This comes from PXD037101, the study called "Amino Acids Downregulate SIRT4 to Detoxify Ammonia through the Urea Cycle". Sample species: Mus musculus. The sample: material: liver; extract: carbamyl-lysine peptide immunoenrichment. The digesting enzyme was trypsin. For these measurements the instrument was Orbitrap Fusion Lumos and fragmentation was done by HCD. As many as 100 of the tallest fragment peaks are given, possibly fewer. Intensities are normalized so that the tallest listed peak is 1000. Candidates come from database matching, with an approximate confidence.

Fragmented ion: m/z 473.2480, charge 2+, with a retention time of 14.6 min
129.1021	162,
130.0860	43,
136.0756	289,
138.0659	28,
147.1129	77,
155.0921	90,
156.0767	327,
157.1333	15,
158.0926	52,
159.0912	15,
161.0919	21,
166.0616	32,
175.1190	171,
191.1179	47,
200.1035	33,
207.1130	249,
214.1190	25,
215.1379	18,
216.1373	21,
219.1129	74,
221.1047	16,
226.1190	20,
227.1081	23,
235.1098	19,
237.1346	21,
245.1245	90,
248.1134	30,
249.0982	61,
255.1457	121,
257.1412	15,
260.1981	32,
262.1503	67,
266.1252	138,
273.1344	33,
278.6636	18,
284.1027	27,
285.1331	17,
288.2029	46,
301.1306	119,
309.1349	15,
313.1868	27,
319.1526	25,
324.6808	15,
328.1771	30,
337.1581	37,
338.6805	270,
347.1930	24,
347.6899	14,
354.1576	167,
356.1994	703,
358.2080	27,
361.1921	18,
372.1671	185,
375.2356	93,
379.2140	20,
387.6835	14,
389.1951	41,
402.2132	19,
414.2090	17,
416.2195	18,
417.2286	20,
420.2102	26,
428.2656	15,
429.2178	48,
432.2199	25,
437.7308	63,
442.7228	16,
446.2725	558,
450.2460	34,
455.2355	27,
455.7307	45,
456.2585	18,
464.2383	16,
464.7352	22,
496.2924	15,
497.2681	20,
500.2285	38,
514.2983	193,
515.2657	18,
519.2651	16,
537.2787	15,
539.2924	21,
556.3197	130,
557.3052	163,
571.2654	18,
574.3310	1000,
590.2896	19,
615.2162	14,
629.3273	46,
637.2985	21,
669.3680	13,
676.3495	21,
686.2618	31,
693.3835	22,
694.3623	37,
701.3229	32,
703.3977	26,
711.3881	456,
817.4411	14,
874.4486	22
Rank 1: AYHQALSR
Confidence: 0.99
Mods: none
Chemical formula: C41H64N14O12
Calculated mass: 944.4828 Da
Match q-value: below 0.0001
Protein: Perilipin-2 (Plin2, P43883)
Position in protein: 229-236
Species: Mus musculus
Observed mass: 944.481 Da
Residues whose order the peaks leave open: none
Assignments:
m/z 574.3310: y5
m/z 356.1994: y6²⁺
m/z 446.2725: y4
m/z 711.3881: y6
m/z 136.0756: immonium Y
m/z 207.1130: a2
m/z 372.1671: b3
m/z 175.1190: y1
m/z 354.1576: b3-H2O
m/z 557.3052: y5-NH3
m/z 266.1252: int(HQ)
m/z 556.3197: y5-H2O
m/z 301.1306: int(YH)
m/z 375.2356: y3
m/z 245.1245: y2-NH3
m/z 262.1503: y2
m/z 437.7308: y7²⁺
m/z 158.0926: y1-NH3
m/z 429.2178: y7-NH3²⁺
m/z 500.2285: b4
m/z 694.3623: y6-NH3
m/z 450.2460: int(HQAL)
m/z 200.1035: int(QA)
m/z 273.1344: int(YH-CO)
m/z 358.2080: y3-NH3
m/z 313.1868: int(QAL)
m/z 347.1930: y6-H2O²⁺
m/z 464.7352: parent-NH3²⁺
m/z 874.4486: y7
m/z 693.3835: y6-H2O
m/z 235.1098: b2
m/z 571.2654: b5
m/z 278.6636: y5-H2O²⁺
m/z 428.2656: y4-H2O
m/z 347.6899: y6-NH3²⁺